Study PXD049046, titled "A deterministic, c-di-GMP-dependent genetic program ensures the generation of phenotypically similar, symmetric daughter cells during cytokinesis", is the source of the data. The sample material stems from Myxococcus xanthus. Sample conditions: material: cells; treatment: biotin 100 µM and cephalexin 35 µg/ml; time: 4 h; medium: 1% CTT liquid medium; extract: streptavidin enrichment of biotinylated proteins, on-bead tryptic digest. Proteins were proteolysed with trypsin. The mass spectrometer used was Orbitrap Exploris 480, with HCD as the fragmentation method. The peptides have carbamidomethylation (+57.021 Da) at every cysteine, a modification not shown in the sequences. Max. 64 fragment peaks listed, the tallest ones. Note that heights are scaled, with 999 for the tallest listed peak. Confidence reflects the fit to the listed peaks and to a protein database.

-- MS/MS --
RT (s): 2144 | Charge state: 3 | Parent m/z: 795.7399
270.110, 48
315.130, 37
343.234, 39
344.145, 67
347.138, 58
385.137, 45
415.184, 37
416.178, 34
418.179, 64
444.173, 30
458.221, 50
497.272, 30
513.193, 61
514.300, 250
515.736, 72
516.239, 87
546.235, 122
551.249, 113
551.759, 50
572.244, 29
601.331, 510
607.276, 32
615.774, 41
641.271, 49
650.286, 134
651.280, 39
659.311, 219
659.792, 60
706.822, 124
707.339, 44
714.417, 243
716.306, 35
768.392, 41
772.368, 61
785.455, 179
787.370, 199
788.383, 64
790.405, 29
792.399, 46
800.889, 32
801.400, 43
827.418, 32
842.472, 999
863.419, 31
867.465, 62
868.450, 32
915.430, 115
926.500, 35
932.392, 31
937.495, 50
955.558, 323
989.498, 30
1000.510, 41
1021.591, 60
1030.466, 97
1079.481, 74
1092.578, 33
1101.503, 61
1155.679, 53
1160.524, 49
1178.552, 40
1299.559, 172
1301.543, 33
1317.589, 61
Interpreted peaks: {"y8": 842.472, "y5": 601.331, "y9": 955.558, "y4": 514.300, "y6": 714.417, "b6": 659.311, "b7": 787.370, "y7": 785.455, "b13-18": 1299.559, "b5": 546.235, "b9": 915.430, "b10": 1030.466, "b4": 418.179, "b11": 1101.503, "b13": 1317.589, "b3": 347.138, "y11": 1155.679, "internal GADA": 315.130, "y4-17": 497.272}
ID: M[+15.9949]AQAQLQGADAESLLGALSPLER (secure)
Modified residues: oxidation on M1 | Molecular formula: C100H169N29O36S | Calculated monoisotopic mass: 2384.2006 Da | Share of listed intensity explained: 63% | Bonds covered: 16 of 22 | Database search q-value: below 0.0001